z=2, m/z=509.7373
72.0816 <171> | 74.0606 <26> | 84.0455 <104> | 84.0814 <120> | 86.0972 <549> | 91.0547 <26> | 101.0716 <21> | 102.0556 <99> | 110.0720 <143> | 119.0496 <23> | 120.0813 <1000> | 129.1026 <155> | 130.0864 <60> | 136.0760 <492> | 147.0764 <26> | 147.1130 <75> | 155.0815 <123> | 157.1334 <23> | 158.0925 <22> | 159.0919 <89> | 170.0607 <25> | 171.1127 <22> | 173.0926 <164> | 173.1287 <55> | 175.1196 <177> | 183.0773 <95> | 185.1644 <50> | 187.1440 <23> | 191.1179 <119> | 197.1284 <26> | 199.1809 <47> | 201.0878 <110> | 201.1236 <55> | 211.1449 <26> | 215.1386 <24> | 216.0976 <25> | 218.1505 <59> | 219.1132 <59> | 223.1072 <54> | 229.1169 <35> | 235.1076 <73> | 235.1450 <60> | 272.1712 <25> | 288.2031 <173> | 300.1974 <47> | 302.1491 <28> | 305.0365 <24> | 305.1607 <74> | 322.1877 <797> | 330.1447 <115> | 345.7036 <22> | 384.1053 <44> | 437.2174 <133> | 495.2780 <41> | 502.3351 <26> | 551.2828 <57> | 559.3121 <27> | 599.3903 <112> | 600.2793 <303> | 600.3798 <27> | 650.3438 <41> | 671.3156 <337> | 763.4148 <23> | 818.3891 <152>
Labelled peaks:
175.1196	y1 +R
322.1877	y2 +F
437.2174	y3 +D
600.2793	y4 +Y
671.3156	y5 +A
818.3891	y6 +F
201.0878	b2 +EA
158.0925	y1-17
305.1607	y2-17
183.0773	b2-18
330.1447	b3-18
102.0556	a1
173.0926	a2
191.1179	internal AF-28
219.1132	internal AF
235.1076	internal AY
84.0455	imm E-18
120.0813	imm F
136.0760	imm Y
Top candidate: EAFAYDFR
Confidence in the match: 0.99
Modifications: none
Elemental formula: C48H63N11O14
Theoretical neutral mass: 1017.4556 Da
Mass error: +4.4 ppm
Intensity explained: 60%
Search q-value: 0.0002
Source protein: Protein YIP (SMACR_01712, A0A8S9A6T7)
Taxon: Sordaria macrospora
Observed mass: 1017.460 Da
Residues the ladder does not order: E1-A2

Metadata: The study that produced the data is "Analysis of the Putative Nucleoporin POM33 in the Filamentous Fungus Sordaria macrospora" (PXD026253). The origin of the sample is Sordaria macrospora. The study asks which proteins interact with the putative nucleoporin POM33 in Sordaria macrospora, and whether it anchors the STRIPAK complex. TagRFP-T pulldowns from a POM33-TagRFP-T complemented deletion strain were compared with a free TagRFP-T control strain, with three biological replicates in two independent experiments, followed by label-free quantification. Proteins were cut into peptides with trypsin. The data come from Q Exactive HF. Processing: isotope clusters collapsed and converted to charge 1; other peaks left as measured.